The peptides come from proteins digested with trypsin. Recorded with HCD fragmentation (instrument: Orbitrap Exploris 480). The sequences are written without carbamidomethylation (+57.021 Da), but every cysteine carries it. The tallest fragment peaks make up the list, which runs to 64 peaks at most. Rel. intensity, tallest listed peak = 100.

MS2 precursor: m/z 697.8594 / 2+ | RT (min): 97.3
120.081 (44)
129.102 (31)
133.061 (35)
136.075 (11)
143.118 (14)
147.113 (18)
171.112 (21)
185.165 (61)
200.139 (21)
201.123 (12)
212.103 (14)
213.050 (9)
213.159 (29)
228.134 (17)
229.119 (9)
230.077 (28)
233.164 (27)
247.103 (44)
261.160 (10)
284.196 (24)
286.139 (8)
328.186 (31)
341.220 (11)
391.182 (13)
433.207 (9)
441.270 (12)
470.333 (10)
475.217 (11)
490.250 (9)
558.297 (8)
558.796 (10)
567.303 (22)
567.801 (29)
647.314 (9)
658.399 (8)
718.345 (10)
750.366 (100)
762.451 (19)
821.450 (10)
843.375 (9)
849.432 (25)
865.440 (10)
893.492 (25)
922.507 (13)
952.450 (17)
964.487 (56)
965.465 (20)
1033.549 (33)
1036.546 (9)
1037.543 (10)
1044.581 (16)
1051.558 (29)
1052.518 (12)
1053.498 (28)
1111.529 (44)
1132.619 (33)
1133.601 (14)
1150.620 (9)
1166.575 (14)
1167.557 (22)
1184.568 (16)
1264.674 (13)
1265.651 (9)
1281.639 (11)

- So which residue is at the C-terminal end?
  Lysine [K].

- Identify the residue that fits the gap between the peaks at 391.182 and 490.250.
  That is a gap of 99.068, so it matches valine (V) (residue mass 99.068).

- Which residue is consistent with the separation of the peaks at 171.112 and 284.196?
  The residue mass of leucine or isoleucine (L/I) is 113.084, which matches the gap of 113.084.

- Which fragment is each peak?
  147.113 y1 +K, 391.182 y3 +DE, 490.250 y4 +V, 750.366 y6 +PY, 849.432 y7 +V, 1111.529 y9 +FD, 1281.639 y11 +GL, 171.112 b2 +LG, 284.196 b3 +L, 129.102 y1-H2O, 143.118 a2, 433.207 internal GLFD, 475.217 internal DVPY, 120.081 imm(F), 136.075 imm(Y)

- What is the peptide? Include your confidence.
  LGLFDVPYVDEK (confident, 99%)

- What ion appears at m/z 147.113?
  Peak at m/z 147.113, assigned y1: the last residue (K), charge 1+.

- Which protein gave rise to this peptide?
  beta-glucosidase (bglX_4, A0A6N2WM23, Bacteroides intestinalis), residues 351 to 362.